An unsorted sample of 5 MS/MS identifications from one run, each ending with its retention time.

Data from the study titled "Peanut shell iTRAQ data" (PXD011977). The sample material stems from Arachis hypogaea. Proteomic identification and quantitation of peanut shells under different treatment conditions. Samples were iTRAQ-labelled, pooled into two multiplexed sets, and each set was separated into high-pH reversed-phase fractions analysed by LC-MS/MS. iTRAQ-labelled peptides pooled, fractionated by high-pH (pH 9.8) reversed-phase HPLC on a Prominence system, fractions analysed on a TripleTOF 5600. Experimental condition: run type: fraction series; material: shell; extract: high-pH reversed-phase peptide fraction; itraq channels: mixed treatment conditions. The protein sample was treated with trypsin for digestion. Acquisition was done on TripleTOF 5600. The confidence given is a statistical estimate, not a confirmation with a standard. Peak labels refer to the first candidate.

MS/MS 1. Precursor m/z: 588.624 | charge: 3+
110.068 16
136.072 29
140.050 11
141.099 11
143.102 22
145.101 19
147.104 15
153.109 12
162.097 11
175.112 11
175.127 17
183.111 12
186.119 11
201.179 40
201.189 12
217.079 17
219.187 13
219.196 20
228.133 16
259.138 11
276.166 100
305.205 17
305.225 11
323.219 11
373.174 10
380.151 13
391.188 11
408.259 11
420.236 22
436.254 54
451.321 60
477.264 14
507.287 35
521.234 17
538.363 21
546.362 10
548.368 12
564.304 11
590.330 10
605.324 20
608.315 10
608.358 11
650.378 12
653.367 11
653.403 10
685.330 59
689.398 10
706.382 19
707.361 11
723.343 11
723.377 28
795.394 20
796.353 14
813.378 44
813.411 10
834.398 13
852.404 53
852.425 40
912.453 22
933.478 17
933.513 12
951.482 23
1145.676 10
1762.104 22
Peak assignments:
276.17 y2 +TR
391.19 y3 +D
685.33 y5 +FF
813.38 y6 +Q
912.45 y7 +V
436.25 b1 +[iTRAQ8plex]-M
507.29 b2 +A
723.38 b4 +TN[Deamidated]
852.40 b5 +E
951.48 b6 +V
259.14 y2-NH3
521.23 y4-NH3
796.35 y6-NH3
590.33 b3-H2O
834.40 b5-H2O
933.48 b6-H2O
408.26 a1
217.08 TN[Deamidated] internal
228.13 VQ internal
Candidates:
- [iTRAQ8plex]-MATN[Deamidated]EVQFFDTR	high, 98%
RT (min): 30.8

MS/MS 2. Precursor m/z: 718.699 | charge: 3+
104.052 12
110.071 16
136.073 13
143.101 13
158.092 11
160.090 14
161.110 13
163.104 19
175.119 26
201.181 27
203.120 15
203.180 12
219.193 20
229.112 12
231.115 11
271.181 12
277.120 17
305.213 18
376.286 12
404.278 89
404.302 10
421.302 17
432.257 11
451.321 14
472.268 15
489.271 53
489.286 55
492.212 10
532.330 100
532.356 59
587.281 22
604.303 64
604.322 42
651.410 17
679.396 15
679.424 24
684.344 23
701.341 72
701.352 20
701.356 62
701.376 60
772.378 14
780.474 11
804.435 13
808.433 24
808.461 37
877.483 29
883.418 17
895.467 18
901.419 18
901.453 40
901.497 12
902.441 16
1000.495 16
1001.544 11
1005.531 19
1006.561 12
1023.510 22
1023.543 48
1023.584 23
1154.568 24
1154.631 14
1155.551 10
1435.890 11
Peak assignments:
175.12 y1 +R
432.26 y4 +GSL
489.27 y5 +G
604.30 y6 +N[Deamidated]
701.36 y7 +P
772.38 y8 +A
901.45 y9 +E
1000.50 y10 +V
404.28 b1 +[iTRAQ8plex]-V
532.33 b2 +Q
679.40 b3 +F
808.46 b4 +E
895.47 b5 +S
1023.54 b6 +Q
1154.57 b7 +M
158.09 y1-NH3
271.18 y2-NH3
587.28 y6-NH3
684.34 y7-NH3
883.42 y9-H2O
877.48 b5-H2O
1005.53 b6-H2O
376.29 a1
651.41 a3
203.12 MV-CO internal
231.12 MV internal
104.05 imm(M)
305.21 tag ion
Candidates:
- [iTRAQ8plex]-VQFESQMVEAPN[Deamidated]GGSLR	high, 99%
RT (min): 27.9

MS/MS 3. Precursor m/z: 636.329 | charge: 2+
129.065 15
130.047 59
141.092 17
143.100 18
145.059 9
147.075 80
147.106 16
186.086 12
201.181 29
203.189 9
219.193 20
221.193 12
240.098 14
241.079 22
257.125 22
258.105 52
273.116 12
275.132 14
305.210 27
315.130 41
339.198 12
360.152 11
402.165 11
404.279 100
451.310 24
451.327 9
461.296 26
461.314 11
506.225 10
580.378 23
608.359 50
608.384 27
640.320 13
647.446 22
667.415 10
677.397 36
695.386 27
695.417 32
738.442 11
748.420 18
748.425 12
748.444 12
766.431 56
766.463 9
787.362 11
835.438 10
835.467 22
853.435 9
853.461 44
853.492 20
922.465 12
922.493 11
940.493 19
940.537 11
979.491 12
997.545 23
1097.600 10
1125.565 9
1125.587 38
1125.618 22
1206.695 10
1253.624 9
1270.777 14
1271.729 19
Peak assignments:
147.08 y1 +Q
275.13 y2 +Q
404.28 b1 +[iTRAQ8plex]-V
461.30 b2 +G
608.36 b3 +F
766.43 b5 +SA
853.46 b6 +S
940.49 b7 +S
1125.57 b9 +GQ
129.07 y1-H2O
130.05 y1-NH3
258.11 y2-NH3
315.13 y3-NH3
748.43 b5-H2O
738.44 a5
145.06 SG internal
186.09 GQ internal
273.12 SGQ internal
305.21 tag ion
Candidates:
- [iTRAQ8plex]-VGFSASSGQQ	high, 99%
RT (min): 9.6

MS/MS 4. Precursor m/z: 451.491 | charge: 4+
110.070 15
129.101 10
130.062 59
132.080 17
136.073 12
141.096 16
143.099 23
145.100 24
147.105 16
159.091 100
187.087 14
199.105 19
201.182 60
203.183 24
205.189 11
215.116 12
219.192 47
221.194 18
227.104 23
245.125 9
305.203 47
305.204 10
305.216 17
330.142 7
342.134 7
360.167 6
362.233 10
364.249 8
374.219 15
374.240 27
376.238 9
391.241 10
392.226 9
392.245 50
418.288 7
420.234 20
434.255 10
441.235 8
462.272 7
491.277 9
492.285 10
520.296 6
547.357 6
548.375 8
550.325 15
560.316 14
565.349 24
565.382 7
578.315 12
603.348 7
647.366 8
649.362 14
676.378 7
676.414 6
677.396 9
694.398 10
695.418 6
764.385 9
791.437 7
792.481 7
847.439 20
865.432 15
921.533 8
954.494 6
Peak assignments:
694.40 y3 +ENK[iTRAQ8plex]
520.30 y6++ +TFP
392.25 b1 +[iTRAQ8plex]-S
578.32 b2 +W
649.36 b3 +A
764.39 b4 +N[Deamidated]
865.43 b5 +T
560.32 b2-H2O
847.44 b5-H2O
364.25 a1
550.33 a2
159.09 imm(W)
Candidates:
- [iTRAQ8plex]-SWAN[Deamidated]TFPENK[iTRAQ8plex]	high, 98%
RT (min): 19.4

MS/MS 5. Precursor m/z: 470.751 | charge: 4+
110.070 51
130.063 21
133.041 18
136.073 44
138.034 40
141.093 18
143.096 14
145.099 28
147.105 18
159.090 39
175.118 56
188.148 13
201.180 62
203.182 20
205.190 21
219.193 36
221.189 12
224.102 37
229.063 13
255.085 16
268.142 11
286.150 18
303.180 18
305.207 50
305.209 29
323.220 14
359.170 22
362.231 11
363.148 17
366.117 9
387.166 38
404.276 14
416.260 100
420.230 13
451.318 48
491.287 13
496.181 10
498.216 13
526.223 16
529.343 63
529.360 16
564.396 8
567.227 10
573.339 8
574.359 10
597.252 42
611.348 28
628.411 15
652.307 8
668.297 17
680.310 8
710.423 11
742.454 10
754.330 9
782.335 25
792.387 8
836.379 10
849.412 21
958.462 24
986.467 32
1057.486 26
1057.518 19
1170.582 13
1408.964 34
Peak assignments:
451.32 y1 +K[iTRAQ8plex]
611.35 y2 +C[Carbamidomethyl]
710.42 y3 +V
491.29 b1 +[iTRAQ8plex]-W
792.39 b4 +GED
849.41 b5 +G
986.47 b6 +H
1057.49 b7 +A
1170.58 b8 +I
958.46 a6
110.07 imm(H)
159.09 imm(W)
Candidates:
- [iTRAQ8plex]-WGEDGHAIVC[Carbamidomethyl]K[iTRAQ8plex]	high, 99%
RT (min): 14.5